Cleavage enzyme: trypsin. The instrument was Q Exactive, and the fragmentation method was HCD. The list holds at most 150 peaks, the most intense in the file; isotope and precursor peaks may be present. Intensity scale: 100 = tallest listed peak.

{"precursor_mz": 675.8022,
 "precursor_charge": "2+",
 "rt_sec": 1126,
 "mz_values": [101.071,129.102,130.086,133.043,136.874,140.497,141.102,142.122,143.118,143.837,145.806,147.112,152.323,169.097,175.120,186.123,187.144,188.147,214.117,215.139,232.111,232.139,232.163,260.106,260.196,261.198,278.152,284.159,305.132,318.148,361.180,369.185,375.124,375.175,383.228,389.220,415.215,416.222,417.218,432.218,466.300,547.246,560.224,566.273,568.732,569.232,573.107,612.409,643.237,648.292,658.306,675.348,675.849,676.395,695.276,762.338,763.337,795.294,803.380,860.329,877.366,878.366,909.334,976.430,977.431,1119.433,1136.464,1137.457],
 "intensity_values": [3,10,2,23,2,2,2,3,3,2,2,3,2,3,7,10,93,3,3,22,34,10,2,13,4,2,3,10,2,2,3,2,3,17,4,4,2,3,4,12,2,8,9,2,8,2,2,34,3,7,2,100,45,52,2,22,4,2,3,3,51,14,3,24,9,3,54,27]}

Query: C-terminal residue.
Residue: arginine (R).

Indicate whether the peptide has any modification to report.
Yes. What should be reported: carbamidomethylation on C3.

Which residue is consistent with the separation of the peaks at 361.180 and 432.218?
Gap 71.038: alanine (A), residue mass 71.037.

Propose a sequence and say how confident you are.
TIC[Carbamidomethyl]VDNTDAEGR [99%]

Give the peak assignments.
m/z 187.144: a2
m/z 1136.464: y10
m/z 877.366: y8
m/z 232.111: int(C[Carbamidomethyl]V-28)
m/z 976.430: y9
m/z 133.043: imm C(cam)
m/z 762.338: y7
m/z 215.139: b2
m/z 375.175: b3
m/z 878.366: y8 isotope
m/z 260.106: int(C[Carbamidomethyl]V)
m/z 432.218: y4
m/z 232.139: y2
m/z 977.431: y9 isotope
m/z 560.224: y10-17^2+
m/z 547.246: y5
m/z 568.732: y10^2+
m/z 648.292: y6
m/z 175.120: y1
m/z 763.337: y7 isotope
m/z 1119.433: y10-17
m/z 860.329: y8-17
m/z 188.147: a2 isotope
m/z 361.180: y3
m/z 569.232: y10^2+ isotope

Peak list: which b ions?
b2 and b3.

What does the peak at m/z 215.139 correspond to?
The m/z 215.139 peak is b2, meaning the first 2 residues (TI), charge 1+.